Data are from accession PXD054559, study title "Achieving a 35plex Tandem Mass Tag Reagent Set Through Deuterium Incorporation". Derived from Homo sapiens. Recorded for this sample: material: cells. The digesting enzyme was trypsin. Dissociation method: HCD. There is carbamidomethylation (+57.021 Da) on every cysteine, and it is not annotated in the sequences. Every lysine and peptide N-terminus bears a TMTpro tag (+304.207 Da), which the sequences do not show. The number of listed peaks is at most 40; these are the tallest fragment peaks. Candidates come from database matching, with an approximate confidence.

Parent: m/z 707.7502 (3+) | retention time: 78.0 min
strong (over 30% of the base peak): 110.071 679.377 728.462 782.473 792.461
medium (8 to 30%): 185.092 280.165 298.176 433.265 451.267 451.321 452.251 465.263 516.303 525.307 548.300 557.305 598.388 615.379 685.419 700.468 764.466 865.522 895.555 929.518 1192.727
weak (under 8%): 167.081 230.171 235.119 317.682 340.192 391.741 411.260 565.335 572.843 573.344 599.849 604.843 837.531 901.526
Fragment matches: imm. H (110.071), int. PS-H2O (167.081), int. PS (185.092), int. HP (235.119), int. PSL-H2O (280.165), int. PSL (298.176), y4++ (391.741), int. PSLL (411.260), y1 (451.321), b1 (452.251), b5++ (465.263), b7-H2O++ (548.300), b7++ (557.305), b2 (565.335), y2 (598.388), b8-H2O++ (604.843), b3-CH4SO (615.379), b3 (679.377), y3 (685.419), b4-CH4SO (728.462), y4-H2O (764.466), y4 (782.473), b4 (792.461), b5-CH4SO (865.522), y5 (895.555), a5 (901.526), b5 (929.518), y8 (1192.727)
Rank 1: M[Oxidation]LNIHPSLLPSFK
Reliability: confident
Theoretical neutral mass: 2120.2313 Da | Error: -1.2 ppm | Share of listed intensity explained: 86% | Species: Homo sapiens | Neutral mass: 2120.229 Da | Order taken from the database: P6-S7